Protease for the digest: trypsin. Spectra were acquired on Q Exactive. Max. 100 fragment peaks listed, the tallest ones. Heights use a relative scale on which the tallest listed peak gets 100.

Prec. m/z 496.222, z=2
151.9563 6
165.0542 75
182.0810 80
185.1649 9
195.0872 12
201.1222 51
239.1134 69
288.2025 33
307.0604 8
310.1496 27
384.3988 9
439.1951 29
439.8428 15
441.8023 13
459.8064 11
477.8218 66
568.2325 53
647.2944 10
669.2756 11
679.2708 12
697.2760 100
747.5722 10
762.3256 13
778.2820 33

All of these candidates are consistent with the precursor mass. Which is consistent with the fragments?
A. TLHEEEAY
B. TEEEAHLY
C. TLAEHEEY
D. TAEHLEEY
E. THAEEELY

Answer: E (THAEEELY). The b and y ions that match come to 1 for A, 2 for B, 1 for C, 2 for D and 6 for E.

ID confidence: confident, 99%
What each peak is:
* 182.0810 = y1
* 239.1134 = b2
* 310.1496 = b3
* 439.1951 = b4
* 568.2325 = b5
* 697.2760 = b6
* 679.2708 = b6-18